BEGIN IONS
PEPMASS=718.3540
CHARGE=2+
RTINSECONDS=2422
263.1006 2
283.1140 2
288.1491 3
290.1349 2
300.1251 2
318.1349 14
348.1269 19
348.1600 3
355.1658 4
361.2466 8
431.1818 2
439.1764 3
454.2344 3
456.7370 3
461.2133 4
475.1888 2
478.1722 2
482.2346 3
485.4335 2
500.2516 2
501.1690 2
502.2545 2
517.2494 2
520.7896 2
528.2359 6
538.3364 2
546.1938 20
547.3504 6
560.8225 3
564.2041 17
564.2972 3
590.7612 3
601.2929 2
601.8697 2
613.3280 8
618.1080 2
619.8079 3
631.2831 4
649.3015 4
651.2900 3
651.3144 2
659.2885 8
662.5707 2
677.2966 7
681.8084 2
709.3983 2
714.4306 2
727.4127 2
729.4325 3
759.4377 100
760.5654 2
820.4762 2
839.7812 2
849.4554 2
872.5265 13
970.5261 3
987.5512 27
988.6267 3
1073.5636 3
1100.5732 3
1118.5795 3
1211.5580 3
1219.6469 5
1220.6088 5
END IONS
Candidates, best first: {"SETMDIPDSVTIK": "very high, 99%"}
Formula: C60H102N14O24S; Monoisotopic mass: 1434.6912 Da; Share of listed intensity explained: 68%; Backbone bonds with an ion: 7 of 12; Observed mass: 1434.693 Da
Annotated peaks:
290.1349 a_3
300.1251 b_3-H2O
318.1349 b_3
348.1269 int. TMD
361.2466 y_3
461.2133 int. TMDI
546.1938 b_5-H2O
547.3504 y_5
564.2041 b_5
613.3280 int. PDSVTI
659.2885 b_6-H2O
677.2966 b_6
759.4377 y_7
872.5265 y_8
970.5261 y_9-NH3
987.5512 y_9
1100.5732 y_10-H2O
1118.5795 y_10
1219.6469 y_11

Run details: Taxonomy: Arabidopsis thaliana. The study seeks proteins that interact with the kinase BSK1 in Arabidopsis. Experimental condition: material: seedlings; time: 10 days; extract: anti-GFP immunoprecipitation. The proteins had been digested by trypsin. Instrument: timsTOF Pro; fragmentation: CID.